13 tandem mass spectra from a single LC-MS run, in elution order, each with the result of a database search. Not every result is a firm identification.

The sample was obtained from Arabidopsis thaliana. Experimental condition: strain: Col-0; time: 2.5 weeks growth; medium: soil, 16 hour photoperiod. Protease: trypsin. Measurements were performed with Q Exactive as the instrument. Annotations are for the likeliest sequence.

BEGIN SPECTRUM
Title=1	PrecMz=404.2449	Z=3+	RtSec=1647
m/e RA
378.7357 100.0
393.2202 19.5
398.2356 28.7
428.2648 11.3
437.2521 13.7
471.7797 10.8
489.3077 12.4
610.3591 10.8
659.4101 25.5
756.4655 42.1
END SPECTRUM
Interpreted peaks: y4 = 489.3077, y6 +GI = 659.4101, y7 +P = 756.4655, y7++ = 378.7357, y8++ +V = 428.2648, b4-H2O = 437.2521, parent-H2O+++ = 398.2356, internal PGIKVD = 610.3591
Putative IDs:
- QNIVPGIKVDK (fairly high)
Cleavages seen: 4 of 10 | Precursor neutral mass: 1209.713 Da | Stretches of unproven order: Q1-I3, G6-I7, K8-K11

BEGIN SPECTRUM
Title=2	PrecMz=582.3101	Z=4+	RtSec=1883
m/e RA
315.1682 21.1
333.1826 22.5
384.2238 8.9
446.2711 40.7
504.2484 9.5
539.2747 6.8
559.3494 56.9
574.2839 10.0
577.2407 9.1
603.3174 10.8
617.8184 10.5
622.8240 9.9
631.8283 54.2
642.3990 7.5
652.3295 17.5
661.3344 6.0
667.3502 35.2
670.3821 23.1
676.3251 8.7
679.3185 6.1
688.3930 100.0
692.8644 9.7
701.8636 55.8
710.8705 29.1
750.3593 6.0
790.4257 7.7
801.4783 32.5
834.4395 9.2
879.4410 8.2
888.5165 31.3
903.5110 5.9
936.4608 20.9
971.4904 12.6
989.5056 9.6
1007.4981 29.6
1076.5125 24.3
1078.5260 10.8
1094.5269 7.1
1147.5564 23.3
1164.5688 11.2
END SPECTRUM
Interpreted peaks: y3 +EGK = 333.1826, y4 +L = 446.2711, y5 +L = 559.3494, y6 +E = 688.3930, y7 +L = 801.4783, y8 +S = 888.5165, y20+++ = 667.3502, b5 = 384.2238, y3-H2O = 315.1682, y6-H2O = 670.3821, b11-H2O++ = 539.2747, b16-H2O++ = 710.8705
Putative IDs:
- VGVAGVMSH(cam)ISTGGGASLELLEGK (very low)
Precursor neutral mass: 2325.211 Da

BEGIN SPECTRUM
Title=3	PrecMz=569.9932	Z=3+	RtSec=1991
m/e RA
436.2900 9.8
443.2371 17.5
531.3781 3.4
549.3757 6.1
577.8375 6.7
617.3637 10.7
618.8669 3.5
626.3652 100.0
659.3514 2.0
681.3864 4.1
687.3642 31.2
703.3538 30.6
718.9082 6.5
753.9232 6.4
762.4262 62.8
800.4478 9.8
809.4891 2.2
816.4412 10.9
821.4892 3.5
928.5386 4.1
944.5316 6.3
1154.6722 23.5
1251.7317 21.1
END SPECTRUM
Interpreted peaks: y4 = 443.2371, y6 +P(ox)F = 703.3538, y7 +L = 816.4412, y8 +K = 944.5316, y10 +PL = 1154.6722, y10++ = 577.8375, y11 +P = 1251.7317, y11++ = 626.3652, y13++ +GQ = 718.9082, y14++ +S = 762.4262, internal PPLK = 436.2900, internal PPLKL = 549.3757
Putative IDs:
- ALSGQPPLKLP(ox)FPGNR (low)
- ALSGQPP(ox)LKLPFPGNR (very low)
- ALSGQPPLKLPFP(ox)GNR (very low)
Precursor neutral mass: 1706.958 Da

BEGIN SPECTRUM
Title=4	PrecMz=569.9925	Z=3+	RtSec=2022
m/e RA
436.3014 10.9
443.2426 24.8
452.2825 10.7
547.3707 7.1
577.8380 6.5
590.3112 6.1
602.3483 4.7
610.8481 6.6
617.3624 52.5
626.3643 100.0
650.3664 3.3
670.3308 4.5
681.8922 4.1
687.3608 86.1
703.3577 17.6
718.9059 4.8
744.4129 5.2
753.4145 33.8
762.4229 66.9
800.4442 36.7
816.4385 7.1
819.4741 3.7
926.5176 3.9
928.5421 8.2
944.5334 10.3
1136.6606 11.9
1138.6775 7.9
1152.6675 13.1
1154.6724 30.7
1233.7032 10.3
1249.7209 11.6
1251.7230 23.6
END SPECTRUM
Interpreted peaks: y4 = 443.2426, y5 +F = 590.3112, y6 +P = 687.3608, y7 +L = 800.4442, y8 +K = 928.5421, y10 +P(ox)L = 1154.6724, y10++ = 577.8380, y11 +P = 1251.7230, y11++ = 626.3643, y13++ +GQ = 718.9059, y14++ +S = 762.4229, b13++ = 681.8922, y6-NH3 = 670.3308, y14-H2O++ = 753.4145
Putative IDs:
- ALSGQPP(ox)LKLPFPGNR (medium)
Precursor neutral mass: 1706.956 Da

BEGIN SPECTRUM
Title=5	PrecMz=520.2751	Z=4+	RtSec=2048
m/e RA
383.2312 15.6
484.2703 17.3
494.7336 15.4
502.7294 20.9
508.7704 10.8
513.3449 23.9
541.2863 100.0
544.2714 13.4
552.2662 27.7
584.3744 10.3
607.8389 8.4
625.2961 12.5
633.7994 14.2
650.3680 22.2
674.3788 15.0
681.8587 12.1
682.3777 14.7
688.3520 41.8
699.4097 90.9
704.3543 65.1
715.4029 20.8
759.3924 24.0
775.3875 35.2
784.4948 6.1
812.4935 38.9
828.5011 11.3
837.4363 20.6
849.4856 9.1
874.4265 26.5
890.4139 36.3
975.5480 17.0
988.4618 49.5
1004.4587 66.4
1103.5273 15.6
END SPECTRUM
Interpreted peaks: -
Putative IDs: none found
Precursor neutral mass: 2077.071 Da

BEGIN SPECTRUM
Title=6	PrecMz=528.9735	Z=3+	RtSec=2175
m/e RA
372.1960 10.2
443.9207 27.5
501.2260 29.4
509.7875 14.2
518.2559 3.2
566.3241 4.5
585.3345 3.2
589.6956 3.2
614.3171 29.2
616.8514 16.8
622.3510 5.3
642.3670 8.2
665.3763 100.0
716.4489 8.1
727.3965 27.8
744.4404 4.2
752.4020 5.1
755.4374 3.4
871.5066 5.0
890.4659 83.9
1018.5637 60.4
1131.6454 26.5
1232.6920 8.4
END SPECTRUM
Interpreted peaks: y5 = 501.2260, y6 +I = 614.3171, y7 +L = 727.3965, y8 +Y = 890.4659, y9 +K = 1018.5637, y9++ = 509.7875, y10 +I = 1131.6454, y10++ = 566.3241, y11 +T = 1232.6920, y11++ = 616.8514, y12++ +P = 665.3763, y12+++ = 443.9207
Putative IDs:
- AAIPTIKYLIEN(-nh3)GAK (medium)
Precursor neutral mass: 1583.899 Da

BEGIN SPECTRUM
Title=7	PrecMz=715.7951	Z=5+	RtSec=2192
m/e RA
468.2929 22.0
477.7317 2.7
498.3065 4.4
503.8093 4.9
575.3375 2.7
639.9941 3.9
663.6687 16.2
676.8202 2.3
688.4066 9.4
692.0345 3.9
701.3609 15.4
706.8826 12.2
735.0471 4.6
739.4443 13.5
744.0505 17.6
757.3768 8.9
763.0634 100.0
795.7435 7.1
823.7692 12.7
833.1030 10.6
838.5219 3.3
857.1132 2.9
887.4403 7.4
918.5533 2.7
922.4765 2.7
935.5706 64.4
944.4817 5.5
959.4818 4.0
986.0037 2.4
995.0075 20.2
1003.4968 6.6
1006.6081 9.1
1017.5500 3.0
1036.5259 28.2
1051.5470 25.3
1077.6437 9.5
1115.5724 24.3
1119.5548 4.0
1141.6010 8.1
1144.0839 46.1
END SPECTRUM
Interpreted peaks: y4 = 498.3065, y6 +LQ = 739.4443, y7 +V = 838.5219, y8 +P = 935.5706, y8++ = 468.2929, y9 +A = 1006.6081, y9++ = 503.8093, y10 +A = 1077.6437, b9++ = 477.7317, b17++ = 959.4818, b17+++ = 639.9941, b18++ +A = 995.0075, b18+++ = 663.6687, b19++ +L = 1051.5470, b19+++ = 701.3609, b20++ +Q = 1115.5724, b20+++ = 744.0505, b21++ +G = 1144.0839, b21+++ = 763.0634, b23+++ +PL = 833.1030, y8-NH3 = 918.5533, b18-H2O++ = 986.0037
Putative IDs:
- SKGGDVSWHIHDERSLLALQGPLAAPVLQHLTK via the M+1 peak (fairly high)
Cleavages seen: 12 of 32 | Precursor neutral mass: 3573.939 Da (M+1 peak) | Stretches of unproven order: S1-H9, I10-L17, P22-L23, L28-Q29, H30-K33

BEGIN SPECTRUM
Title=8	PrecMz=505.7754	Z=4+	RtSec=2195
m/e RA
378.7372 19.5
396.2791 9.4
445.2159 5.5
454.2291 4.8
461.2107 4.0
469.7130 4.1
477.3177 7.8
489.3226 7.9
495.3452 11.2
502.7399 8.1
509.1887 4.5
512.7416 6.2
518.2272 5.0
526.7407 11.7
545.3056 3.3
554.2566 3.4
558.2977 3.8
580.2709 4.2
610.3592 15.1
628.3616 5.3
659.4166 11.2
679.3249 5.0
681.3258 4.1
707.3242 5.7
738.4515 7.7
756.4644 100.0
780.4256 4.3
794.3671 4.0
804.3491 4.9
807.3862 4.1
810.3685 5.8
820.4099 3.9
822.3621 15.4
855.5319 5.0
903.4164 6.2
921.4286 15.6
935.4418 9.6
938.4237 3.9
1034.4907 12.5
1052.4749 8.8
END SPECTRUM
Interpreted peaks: y6 = 659.4166, y7 +P = 756.4644, y7++ = 378.7372, y8 +V = 855.5319, b4 = 445.2159, b5 +L = 558.2977, b7 +VE(al) = 810.3685, b8 +Q = 938.4237, b9 +N = 1052.4749, y7-H2O = 738.4515, internal PGIKVD = 610.3592
Putative IDs:
- MVDVLVEQNIVPGIKVDK + an aluminium ion in place of three protons (+23.958 Da) (site open) (low)
Precursor neutral mass: 2019.072 Da

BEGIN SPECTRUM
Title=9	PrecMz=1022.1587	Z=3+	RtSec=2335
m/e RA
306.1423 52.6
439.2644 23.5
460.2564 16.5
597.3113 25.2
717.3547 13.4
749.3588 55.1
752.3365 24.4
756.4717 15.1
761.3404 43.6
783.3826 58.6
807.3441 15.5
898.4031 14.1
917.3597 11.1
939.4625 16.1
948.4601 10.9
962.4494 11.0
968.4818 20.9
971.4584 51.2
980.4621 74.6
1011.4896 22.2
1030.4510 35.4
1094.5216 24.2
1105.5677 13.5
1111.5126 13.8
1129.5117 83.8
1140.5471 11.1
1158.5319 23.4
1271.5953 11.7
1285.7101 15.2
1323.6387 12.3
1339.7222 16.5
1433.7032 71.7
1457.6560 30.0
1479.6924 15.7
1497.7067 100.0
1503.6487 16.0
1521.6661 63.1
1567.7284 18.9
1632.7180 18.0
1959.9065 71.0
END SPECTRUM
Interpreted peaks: y4 = 460.2564, y5 +H = 597.3113, y7 +GE = 783.3826, y8 +D = 898.4031, y9 +L = 1011.4896, y10 +M(ox) = 1158.5319, y11 +I = 1271.5953, y13 +PE = 1497.7067, y13++ = 749.3588, y17++ = 968.4818, y24++ = 1323.6387, b3 +YAA = 306.1423, b9 = 917.3597, b10 +L = 1030.4510, b11 +V = 1129.5117, b15 = 1567.7284, y10-CH4SO = 1094.5216, y13-CH4SO = 1433.7032, y13-H2O = 1479.6924, y13-CH4SO++ = 717.3547, b11-H2O = 1111.5126
Putative IDs:
- YAAISQDSGLVPIVEPEIM(ox)LDGEHGIDR, carrying an aluminium ion in place of three protons (+23.958 Da) at an undetermined site (low)
Precursor neutral mass: 3063.454 Da

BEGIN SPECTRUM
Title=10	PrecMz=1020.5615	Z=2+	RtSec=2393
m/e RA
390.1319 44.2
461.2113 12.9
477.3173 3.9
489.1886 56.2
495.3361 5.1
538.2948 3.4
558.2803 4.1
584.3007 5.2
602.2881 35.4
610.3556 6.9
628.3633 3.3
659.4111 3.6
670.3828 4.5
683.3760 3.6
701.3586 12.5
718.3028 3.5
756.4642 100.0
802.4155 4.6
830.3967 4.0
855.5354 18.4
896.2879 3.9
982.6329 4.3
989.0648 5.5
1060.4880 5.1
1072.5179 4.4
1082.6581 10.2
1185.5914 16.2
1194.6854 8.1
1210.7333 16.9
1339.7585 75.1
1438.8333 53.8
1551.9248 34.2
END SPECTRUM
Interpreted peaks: y6 = 659.4111, y7 +P = 756.4642, y8 +V = 855.5354, y10 +NI = 1082.6581, y11 +Q = 1210.7333, y12 +E = 1339.7585, y12++ = 670.3828, y13 +V = 1438.8333, y14 +L = 1551.9248, b3 +(fo)-M(ox)VD = 390.1319, b5 +VL = 602.2881, b6 +V = 701.3586, b7 +E = 830.3967, b9 +QN = 1072.5179, b10 +I = 1185.5914, internal PGIKVD = 610.3556
Putative IDs:
- (fo)-M(ox)VDVLVEQNIVPGIKVDK (fairly high)
Cleavages seen: 10 of 17 | Precursor neutral mass: 2039.108 Da | Stretches of unproven order: M1-D3, G13-K18

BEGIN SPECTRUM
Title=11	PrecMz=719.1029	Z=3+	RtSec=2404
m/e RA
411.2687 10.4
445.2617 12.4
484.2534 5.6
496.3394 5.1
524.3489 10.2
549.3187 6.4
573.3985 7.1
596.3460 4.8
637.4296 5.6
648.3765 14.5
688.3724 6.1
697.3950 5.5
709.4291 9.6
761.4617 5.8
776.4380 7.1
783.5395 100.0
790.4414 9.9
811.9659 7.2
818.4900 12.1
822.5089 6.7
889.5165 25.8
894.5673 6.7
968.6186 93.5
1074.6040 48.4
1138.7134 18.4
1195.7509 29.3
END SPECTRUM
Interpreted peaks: y5 = 573.3985, y7 +PL = 783.5395, y9 +GQ = 968.6186, y11 +GI = 1138.7134, y12 +G = 1195.7509, b6 = 648.3765, b7 +L = 761.4617, b8 +G = 818.4900, b9 +A = 889.5165, b9++ = 445.2617, b12 +AGG = 1074.6040, y8-NH3 = 894.5673, internal PLSLL = 524.3489, internal PLSLLI = 637.4296
Putative IDs:
- SYKVAVLGAAGGIGQPLSLLIK (fairly high)
Cleavages seen: 10 of 21 | Precursor neutral mass: 2154.287 Da | Stretches of unproven order: S1-V6, G14-Q15, P16-L17, S18-K22

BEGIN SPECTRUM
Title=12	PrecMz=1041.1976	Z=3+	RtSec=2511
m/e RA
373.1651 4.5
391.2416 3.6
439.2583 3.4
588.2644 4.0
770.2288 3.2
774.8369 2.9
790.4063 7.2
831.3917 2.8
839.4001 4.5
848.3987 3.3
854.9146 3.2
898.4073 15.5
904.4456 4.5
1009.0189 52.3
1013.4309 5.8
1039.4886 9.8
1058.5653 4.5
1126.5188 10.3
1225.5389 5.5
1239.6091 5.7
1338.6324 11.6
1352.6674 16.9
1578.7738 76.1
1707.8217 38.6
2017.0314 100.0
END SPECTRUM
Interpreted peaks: y7 = 898.4073, y8 +D = 1013.4309, y9 +L = 1126.5188, y10 +L = 1239.6091, y11 +I = 1352.6674, y13 +PE = 1578.7738, y14 +E = 1707.8217, y17 +PIV = 2017.0314, y17++ = 1009.0189, y18++ +V = 1058.5653, internal PIVE = 439.2583
Putative IDs:
- YAAISQDSGLVPIVEPEILLDGEH(cam)DIDR (very low)
Precursor neutral mass: 3120.571 Da

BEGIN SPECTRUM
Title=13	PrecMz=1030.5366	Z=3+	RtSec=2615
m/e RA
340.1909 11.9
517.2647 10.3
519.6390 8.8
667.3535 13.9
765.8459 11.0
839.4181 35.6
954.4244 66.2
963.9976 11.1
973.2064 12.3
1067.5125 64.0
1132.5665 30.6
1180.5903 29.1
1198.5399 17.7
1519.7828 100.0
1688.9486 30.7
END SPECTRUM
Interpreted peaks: y5 = 667.3535, y8 +DGD = 954.4244, y9 +L = 1067.5125, y10 +L = 1180.5903, y13 +PEI = 1519.7828, b11 = 1132.5665
Putative IDs:
- YAAISQDNGLVPIVEPEILLDGDH(ox)PIER (very low)
- YAAISQDNGLVPIVEPEILLDGDHP(ox)IER (very low)
Precursor neutral mass: 3088.588 Da